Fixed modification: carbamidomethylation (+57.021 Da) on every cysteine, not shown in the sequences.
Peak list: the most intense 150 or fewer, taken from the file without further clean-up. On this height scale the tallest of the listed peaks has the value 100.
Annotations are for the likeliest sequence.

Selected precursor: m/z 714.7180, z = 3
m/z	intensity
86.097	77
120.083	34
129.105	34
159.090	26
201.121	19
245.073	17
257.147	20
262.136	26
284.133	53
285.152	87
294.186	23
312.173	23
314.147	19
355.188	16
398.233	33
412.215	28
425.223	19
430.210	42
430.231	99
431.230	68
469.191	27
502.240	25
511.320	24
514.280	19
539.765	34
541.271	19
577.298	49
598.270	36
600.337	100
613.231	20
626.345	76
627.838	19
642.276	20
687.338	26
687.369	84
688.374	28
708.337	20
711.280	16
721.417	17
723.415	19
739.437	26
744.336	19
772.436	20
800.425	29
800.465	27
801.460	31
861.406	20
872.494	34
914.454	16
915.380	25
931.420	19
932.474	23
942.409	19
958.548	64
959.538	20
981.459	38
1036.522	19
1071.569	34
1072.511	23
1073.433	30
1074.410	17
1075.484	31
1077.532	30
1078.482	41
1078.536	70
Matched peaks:
262.136: y2 +DK
430.231: y4 +PA
600.337: y6 +GI
687.369: y7 +S
800.465: y8 +L
285.152: b3 +IGN
398.233: b4 +I
511.320: b5 +L
626.345: b6 +D
739.437: b7 +L
1071.569: b10 +CTA
412.215: y4-H2O
721.417: b7-H2O
86.097: L/I immonium
688.374: y7 iso1
First choice: IGNILDLCTALSALSGIPADK
Probability correct: 99%
Molecular formula: C93H160N24O31S; Precursor mass error: -3.7 ppm; Bonds covered: 11 of 20; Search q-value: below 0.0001; Protein's organism: Homo sapiens; Observed mass: 2141.132 Da; Residues the ladder does not order: I1-N3, C8-A10, L11-A13, G16-I17, P18-A19, D20-K21

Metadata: Material from Homo sapiens was analysed. Experimental condition: material: induced pluripotent stem cells; strain: 32R1-P32. Digestion of the proteins employed trypsin. The spectra were recorded on TripleTOF 5600.